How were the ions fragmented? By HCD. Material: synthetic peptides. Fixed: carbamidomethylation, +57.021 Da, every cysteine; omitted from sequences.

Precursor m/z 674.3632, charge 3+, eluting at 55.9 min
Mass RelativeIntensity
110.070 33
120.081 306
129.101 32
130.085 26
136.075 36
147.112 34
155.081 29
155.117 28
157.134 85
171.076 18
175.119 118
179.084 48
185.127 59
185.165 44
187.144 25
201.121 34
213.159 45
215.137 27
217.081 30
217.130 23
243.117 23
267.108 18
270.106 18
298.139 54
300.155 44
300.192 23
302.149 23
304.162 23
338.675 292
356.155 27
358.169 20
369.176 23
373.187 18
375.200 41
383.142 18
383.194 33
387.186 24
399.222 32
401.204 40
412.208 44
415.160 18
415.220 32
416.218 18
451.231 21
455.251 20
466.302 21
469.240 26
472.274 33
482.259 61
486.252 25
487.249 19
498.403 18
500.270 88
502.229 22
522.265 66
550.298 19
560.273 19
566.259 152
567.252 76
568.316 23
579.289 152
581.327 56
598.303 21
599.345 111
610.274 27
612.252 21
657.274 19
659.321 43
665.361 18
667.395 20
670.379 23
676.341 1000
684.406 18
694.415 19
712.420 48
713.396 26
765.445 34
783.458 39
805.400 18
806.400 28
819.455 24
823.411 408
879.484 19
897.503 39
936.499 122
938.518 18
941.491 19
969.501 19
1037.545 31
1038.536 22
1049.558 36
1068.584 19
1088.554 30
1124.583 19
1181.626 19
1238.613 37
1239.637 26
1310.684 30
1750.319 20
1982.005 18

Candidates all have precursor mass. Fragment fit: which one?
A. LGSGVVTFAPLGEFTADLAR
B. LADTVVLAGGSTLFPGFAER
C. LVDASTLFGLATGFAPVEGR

B

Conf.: high, 99%
Fragment ions:
| m/z | ion |
|---|---|
| 676.341 | y6 |
| 823.411 | y7 |
| 120.081 | immonium F |
| 338.675 | y6^2+ |
| 579.289 | y5 |
| 936.499 | y8 |
| 175.119 | y1 |
| 599.345 | b6 |
| 500.270 | b5 |
| 157.134 | a2 |
| 522.265 | y4 |
| 482.259 | b5-18 |
| 185.127 | b2 |
| 581.327 | b6-18 |
| 712.420 | b7 |
| 213.159 | int. VL |
| 300.155 | b3 |
| 412.208 | y7^2+ |
| 185.165 | int. VL-28 |
| 659.321 | y6-17 |
| 375.200 | y3 |
| 401.204 | b4 |
| 783.458 | b8 |
| 897.503 | b10 |
| 1238.613 | y12 |
| 201.121 | int. TV |
| 765.445 | b8-18 |
| 472.274 | a5 |
| 383.194 | b4-18 |
| 415.220 | int. DTVV |
| 1037.545 | y9 |
| 217.081 | int. DT |
| 155.081 | int. PG |
| 215.137 | int. TL |
| 187.144 | int. TL-28 |
| 387.186 | int. ADTV |
| 302.149 | int. FPG |
| 304.162 | y2 |
| 300.192 | int. TVV |
| 502.229 | int. PGFAE |
| 358.169 | y3-17 |
| 694.415 | b7-18 |
| 1124.583 | y10 |
| 879.484 | b10-18 |
| 805.400 | y7-18 |
| 373.187 | int. PGFA |